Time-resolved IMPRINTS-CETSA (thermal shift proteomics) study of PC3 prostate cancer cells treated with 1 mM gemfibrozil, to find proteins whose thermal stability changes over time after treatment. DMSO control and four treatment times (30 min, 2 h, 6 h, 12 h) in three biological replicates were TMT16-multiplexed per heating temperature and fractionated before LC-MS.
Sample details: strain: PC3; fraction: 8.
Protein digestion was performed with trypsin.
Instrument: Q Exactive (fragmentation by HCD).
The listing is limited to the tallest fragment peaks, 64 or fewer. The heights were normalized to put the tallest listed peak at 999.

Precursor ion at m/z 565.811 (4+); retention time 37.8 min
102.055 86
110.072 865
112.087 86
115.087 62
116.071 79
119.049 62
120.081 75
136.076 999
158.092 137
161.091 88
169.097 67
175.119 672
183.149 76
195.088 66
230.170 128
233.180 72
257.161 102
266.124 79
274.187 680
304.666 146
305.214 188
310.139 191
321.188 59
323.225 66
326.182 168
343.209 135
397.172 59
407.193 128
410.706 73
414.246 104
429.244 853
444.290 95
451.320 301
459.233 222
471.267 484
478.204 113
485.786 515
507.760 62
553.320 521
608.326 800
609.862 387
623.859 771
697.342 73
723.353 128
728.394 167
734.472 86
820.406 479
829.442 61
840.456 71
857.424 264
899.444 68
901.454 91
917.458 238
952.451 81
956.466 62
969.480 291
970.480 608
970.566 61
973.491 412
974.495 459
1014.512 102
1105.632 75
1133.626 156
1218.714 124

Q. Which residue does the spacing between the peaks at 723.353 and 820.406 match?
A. The spacing of 97.053 matches proline (P), whose residue mass is 97.053.

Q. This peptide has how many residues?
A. 18 amino acid residues.

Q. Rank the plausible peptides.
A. [TMTpro]-RPPSDLYLPPPDHGAPAR [high]

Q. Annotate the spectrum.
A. 110.072: immonium H; 112.087: immonium R-NH3; 136.076: immonium Y; 158.092: y1-NH3; 169.097: internal-AP; 175.119: y1; 195.088: internal-HG; 266.124: internal-HGA; 304.666: y6²⁺; 305.214: cleaved tag; 310.139: internal-PPD; 326.182: y3-NH3; 343.209: y3; 397.172: internal-PPSD; 407.193: internal-PPPD; 410.706: y8²⁺; 414.246: y4; 429.244: b5²⁺; 459.233: y9²⁺; 471.267: y5; 478.204: internal-PDHGA; 485.786: b6²⁺; 507.760: y10²⁺; 608.326: y6; 623.859: b8²⁺; 723.353: y7; 820.406: y8; 840.456: b5-NH3; 899.444: y9-H2O; 917.458: y9; 970.566: b6; 1014.512: y10; 1105.632: a7; 1133.626: b7

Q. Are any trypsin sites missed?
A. No missed cleavages.